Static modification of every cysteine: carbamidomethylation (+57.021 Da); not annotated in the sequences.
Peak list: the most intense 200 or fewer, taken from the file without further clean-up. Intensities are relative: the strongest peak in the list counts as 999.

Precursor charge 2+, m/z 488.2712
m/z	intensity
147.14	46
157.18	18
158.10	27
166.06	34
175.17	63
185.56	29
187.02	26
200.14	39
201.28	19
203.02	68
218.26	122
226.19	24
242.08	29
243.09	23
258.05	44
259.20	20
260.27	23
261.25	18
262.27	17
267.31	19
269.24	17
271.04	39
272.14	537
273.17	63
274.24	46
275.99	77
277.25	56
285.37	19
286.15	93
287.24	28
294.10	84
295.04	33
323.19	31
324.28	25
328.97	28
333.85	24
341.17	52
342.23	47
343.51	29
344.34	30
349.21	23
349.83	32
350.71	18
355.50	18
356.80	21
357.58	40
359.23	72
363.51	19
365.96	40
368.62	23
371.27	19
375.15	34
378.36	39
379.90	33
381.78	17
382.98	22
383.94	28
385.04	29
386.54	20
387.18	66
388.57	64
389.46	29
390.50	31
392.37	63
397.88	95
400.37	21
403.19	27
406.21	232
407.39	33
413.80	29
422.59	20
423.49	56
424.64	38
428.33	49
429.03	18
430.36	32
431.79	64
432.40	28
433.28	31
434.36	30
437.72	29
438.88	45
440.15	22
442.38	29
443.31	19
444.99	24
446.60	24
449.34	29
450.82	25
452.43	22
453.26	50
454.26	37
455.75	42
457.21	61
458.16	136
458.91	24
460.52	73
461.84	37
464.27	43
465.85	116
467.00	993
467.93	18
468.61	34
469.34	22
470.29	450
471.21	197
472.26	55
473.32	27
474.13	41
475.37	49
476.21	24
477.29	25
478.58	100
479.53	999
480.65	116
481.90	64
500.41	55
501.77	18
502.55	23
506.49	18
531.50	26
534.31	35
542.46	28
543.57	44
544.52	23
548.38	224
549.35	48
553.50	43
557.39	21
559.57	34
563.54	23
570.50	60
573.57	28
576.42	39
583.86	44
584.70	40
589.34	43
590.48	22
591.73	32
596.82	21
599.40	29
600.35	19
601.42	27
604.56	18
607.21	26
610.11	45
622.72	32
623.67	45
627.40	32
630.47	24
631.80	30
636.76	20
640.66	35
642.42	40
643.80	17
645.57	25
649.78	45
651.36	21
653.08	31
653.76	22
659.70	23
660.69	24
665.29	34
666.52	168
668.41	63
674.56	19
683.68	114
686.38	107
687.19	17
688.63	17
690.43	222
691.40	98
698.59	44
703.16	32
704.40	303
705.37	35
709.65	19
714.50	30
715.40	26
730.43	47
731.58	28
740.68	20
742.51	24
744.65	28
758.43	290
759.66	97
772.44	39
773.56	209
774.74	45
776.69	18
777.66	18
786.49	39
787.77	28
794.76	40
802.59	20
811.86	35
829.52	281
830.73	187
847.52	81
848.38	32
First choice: (ac)-AASSRSRAK
Est. probability: 0.90
Mods: acetylation on the N-terminus
Calculated mass: 974.5257 Da
Explained intensity: 25%
Protein match: Cdc42-interacting protein 4 (Trip10, Q8CJ53)
Residues: 311-319
Taxon: Mus musculus
Observed mass: 974.528 Da
Marked peaks:
ion	m/z
y1	147.14
y2	218.26
b3	272.14
b4	359.23
precursor-H2O++	479.53
y6-H2O	686.38
y6-H2O M+1	687.19
y6	704.40
y6 M+1	705.37
b7	758.43
y7-H2O	773.56
y7-H2O M+1	774.74
b8	829.52

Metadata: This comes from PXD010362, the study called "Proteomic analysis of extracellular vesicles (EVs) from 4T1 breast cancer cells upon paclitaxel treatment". Sampled organism(s): Mus musculus. The sample: strain: 4T1; material: extracellular vesicles; treatment: paclitaxel; time: 72 h; medium: EV-depleted medium with 5% FBS. Instrument: LTQ Orbitrap Elite. The fragment scans are low resolution (about ±0.5 m/z).